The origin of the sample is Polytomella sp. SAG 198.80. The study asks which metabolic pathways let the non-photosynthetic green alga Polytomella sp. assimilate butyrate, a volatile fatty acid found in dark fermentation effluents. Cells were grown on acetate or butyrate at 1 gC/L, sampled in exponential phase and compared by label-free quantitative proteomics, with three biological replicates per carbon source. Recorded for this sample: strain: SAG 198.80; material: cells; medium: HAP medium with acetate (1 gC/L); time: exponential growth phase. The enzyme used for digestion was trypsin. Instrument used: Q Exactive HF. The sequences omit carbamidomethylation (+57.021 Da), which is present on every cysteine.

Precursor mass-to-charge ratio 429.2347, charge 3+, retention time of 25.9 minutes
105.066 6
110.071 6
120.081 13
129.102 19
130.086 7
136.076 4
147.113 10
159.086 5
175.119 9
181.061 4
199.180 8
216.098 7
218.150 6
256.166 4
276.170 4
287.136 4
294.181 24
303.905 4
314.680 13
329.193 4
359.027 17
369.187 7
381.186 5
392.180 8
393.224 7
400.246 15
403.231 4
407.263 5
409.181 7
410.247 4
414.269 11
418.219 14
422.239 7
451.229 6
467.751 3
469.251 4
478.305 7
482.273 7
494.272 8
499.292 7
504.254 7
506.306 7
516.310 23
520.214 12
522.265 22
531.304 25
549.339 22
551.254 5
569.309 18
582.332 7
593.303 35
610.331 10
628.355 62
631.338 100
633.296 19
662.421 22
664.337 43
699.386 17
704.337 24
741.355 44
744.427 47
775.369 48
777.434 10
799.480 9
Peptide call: SQAAEHLAAIFK (prob. 99%)
PTMs: none; Molecular formula: C58H92N16O17; Precursor error: -0.3 ppm; Matched intensity: 19%; Stretches of unproven order: S1-Q2, A4-E5
Identified fragments:
  147.113 y1
  294.181 y2
  407.263 y3
  478.305 y4
  549.339 y5
  662.421 y6
  799.480 y7
  400.246 y7²⁺
  216.098 b2
  287.136 b3
  369.187 b7²⁺
  129.102 y1-H2O
  130.086 y1-NH3
  276.170 y2-H2O
  110.071 imm H
  120.081 imm F